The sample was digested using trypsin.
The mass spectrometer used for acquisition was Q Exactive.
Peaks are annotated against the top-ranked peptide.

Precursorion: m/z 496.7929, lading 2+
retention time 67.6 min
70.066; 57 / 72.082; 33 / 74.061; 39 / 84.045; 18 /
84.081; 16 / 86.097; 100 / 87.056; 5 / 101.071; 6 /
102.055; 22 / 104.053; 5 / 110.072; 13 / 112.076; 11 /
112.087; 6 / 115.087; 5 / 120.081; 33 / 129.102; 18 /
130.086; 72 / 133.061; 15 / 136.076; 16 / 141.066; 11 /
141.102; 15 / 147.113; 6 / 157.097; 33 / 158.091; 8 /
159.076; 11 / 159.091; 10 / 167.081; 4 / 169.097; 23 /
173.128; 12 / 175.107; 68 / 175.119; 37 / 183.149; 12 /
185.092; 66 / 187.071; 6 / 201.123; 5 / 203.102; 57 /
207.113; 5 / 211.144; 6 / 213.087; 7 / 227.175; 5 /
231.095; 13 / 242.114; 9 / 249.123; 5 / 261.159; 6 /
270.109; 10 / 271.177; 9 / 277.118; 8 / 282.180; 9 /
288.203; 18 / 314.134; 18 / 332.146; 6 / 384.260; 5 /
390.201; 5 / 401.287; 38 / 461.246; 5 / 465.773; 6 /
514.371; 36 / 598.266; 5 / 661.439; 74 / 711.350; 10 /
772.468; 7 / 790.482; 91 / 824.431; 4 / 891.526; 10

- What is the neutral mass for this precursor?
  That works out to 991.571 Da: (m/z − 1.00728) × 2.

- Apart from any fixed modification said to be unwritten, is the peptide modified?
  No modifications to list.

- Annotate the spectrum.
  74.061 a1
84.045 E-H2O immonium
86.097 L/I immonium
102.055 E immonium
112.087 R-NH3 immonium
120.081 F immonium
158.091 y1-NH3
175.107 a2
175.119 y1
185.092 b2-H2O
203.102 b2
213.087 int TE-H2O
227.175 int IL
231.095 int TE
249.123 int EF-CO
261.159 int FI
271.177 y2-NH3
277.118 int EF
288.203 y2
314.134 b3-H2O
332.146 b3
384.260 y3-NH3
390.201 int EFI
401.287 y3
514.371 y4
661.439 y5
772.468 y6-H2O
790.482 y6
891.526 y7

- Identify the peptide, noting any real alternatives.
  TTEFILLR
Est. probability: 99%

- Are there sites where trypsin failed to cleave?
  None.

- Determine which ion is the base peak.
  Identity of m/z 86.097: L/I immonium - the immonium ion of leucine or isoleucine.

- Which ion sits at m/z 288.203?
  The ion observed at m/z 288.203 is y2. It represents the last 2 residues (LR), charge 1+.